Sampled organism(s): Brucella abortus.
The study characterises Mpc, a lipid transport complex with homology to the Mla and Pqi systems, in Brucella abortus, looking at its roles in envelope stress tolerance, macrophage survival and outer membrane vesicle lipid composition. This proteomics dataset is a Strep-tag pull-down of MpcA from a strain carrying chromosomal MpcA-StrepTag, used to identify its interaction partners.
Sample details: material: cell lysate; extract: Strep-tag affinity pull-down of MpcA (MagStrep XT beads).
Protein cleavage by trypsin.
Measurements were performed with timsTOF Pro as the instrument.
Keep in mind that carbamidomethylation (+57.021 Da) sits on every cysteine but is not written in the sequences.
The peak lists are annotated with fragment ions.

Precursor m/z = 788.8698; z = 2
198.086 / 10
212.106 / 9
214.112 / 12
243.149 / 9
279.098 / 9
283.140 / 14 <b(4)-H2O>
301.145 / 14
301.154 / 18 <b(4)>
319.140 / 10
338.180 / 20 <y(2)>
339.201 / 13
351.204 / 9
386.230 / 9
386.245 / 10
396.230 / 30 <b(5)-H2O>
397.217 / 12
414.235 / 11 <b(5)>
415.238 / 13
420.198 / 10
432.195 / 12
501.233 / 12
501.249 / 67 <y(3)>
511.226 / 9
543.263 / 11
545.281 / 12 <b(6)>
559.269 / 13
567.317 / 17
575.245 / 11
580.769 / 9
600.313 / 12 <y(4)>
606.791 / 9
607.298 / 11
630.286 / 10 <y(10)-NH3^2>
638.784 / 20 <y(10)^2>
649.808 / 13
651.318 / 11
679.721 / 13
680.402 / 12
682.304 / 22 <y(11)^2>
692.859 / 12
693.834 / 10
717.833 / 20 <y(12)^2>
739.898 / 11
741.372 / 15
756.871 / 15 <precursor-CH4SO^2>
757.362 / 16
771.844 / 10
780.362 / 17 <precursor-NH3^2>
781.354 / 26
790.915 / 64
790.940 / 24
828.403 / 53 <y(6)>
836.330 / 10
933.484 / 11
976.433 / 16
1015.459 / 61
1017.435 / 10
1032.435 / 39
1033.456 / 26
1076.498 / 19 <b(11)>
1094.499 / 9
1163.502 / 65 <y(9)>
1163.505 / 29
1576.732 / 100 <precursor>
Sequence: AAASIMGM(+15.99)NNVYYR
Estimated confidence: 50%
Also possible: AAASIM(+15.99)GMNNVYYR (confidence 50%)
These differ only in where the modification sits.
Species: Brucella abortus
Precursor neutral mass: 1575.725 Da